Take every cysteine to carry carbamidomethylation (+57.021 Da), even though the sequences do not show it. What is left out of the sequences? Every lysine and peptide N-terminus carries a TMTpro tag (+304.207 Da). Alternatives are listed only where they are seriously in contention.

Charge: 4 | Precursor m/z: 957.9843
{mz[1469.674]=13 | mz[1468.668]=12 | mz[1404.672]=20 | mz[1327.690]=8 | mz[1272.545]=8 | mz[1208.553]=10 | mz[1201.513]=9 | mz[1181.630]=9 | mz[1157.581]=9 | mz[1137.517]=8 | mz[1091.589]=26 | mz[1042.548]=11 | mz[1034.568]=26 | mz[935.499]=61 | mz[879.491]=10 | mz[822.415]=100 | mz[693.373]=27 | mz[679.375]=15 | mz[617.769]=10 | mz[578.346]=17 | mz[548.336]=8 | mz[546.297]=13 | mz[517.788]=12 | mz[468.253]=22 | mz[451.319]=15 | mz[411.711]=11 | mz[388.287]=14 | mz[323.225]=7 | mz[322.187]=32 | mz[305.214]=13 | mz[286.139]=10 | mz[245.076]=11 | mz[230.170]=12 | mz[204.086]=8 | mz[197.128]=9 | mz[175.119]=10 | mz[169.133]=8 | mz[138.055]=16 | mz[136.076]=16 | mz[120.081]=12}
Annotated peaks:
175.119	y1 +R
322.187	y2 +F
1201.513	y10
1272.545	y11 +A
1468.668	y13 +PV
578.346	b3 +SSV
693.373	b4 +D
822.415	b5 +E
935.499	b6 +L
1034.568	b7 +V
1091.589	b8 +G
1137.517	y10-CH4SO
1208.553	y11-CH4SO
1404.672	y13-CH4SO
169.133	int. PV-CO
197.128	int. PV
245.076	int. DE
286.139	int. GID
548.336	int. KD
679.375	int. MKD
120.081	imm F
136.076	imm Y
305.214	whole tag
1469.674	y13 M+1
Likeliest peptide: SSVDELVGIDYSLMKDPVASTSNLDM[+15.9949]DFR, 90%
Molecular formula: C153[13C]14H268N36[15N]4O57S2
Calculated mass: 3827.9095 Da
Precursor mass error: -0.4 ppm
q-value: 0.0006
Protein match: Phospholipid transfer protein (PLTP, P55058)
Position in protein: 207-235
Observed mass: 3827.908 Da
Residues whose order the peaks leave open: S1-V3, I9-D16, P17-V18, S20-D27

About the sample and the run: Organism: Homo sapiens. The digestion used trypsin. The instrument was Orbitrap Exploris 480, and the fragmentation method was HCD.